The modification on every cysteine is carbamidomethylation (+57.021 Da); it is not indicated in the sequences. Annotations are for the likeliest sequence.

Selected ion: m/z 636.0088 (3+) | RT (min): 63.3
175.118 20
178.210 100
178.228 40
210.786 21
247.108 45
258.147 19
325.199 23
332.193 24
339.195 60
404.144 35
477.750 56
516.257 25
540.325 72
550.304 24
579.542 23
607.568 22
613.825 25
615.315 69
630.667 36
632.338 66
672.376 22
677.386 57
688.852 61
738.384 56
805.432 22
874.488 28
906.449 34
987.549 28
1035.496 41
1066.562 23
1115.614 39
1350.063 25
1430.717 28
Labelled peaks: 258.15 = y2-NH3, 332.19 = y3, 339.20 = b6++, 477.75 = b8++, 540.33 = b5, 615.32 = b10++, 677.39 = b6, 688.85 = b11++, 738.38 = b12++, 1066.56 = y9
Suggested sequence: RAQLAHYNFQFVVGQK, confident
Modified residues: none
Calculated mass: 1905.0009 Da
Precursor mass error: +1.9 ppm
Bonds covered: 8 of 15
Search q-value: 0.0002
Protein match: Threonine--tRNA ligase, mitochondrial (TARS2, Q9BW92)
Precursor neutral mass: 1905.005 Da
Order not shown by the fragments: R1-A5, F9-Q10, G14-K16

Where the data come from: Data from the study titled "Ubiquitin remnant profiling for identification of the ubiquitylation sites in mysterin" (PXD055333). Sample species: Homo sapiens. Conditions of this sample: strain: HEK293T; material: cells; extract: K-ε-GG ubiquitin remnant peptide enrichment. The digesting enzyme was trypsin. Measured on Orbitrap Fusion Lumos (HCD).